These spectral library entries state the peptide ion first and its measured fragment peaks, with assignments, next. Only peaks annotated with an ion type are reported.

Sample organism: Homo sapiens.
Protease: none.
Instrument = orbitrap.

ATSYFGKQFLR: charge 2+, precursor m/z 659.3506
• [120.08 49] = imm F
• [136.08 73] = imm Y
• [145.10 13] = a(2)
• [155.08 16] = b(2)-H2O
• [173.09 10] = b(2)
• [175.12 16] = y(1)
• [189.09 4] = internal TS
• [223.11 23] = internal SY-CO
• [242.11 23] = b(3)-H2O
• [251.10 7] = internal SY
• [374.73 4] = y(6)++
• [405.18 4] = b(4)-H2O
• [435.27 7] = y(3)
• [461.25 4] = internal FGKQ
• [546.30 7] = y(4)-NH3
• [563.33 17] = y(4)
• [691.43 20] = y(5)
• [731.42 6] = y(6)-NH3
• [748.45 77] = y(6)
• [878.49 7] = y(7)-NH3
• [895.51 100] = y(7)
• [1058.58 36] = y(8)
• [1145.61 56] = y(9)
Assignment confidence: high, 99%

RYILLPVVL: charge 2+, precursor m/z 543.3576
• [132.10 7] = y(1)
• [136.08 6] = imm Y
• [169.13 9] = internal PV-CO
• [197.13 9] = internal PV
• [231.17 11] = y(2)
• [273.67 1] = b(4)++
• [296.20 2] = internal PVV
• [303.15 1] = b(2)-NH3
• [320.17 1] = b(2)
• [330.22 1] = b(5)++
• [416.23 2] = b(3)-NH3
• [427.29 1] = y(4)
• [433.26 4] = b(3)
• [518.34 7] = a(4)
• [529.31 4] = b(4)-NH3
• [546.34 26] = b(4)
• [631.43 24] = a(5)
• [642.40 4] = b(5)-NH3
• [659.42 100] = b(5)
• [739.45 2] = b(6)-NH3
• [756.48 10] = b(6)
• [827.55 98] = a(7)
• [855.54 48] = b(7)
• [926.62 15] = a(8)
• [954.61 4] = b(8)
Assignment confidence: high, 99%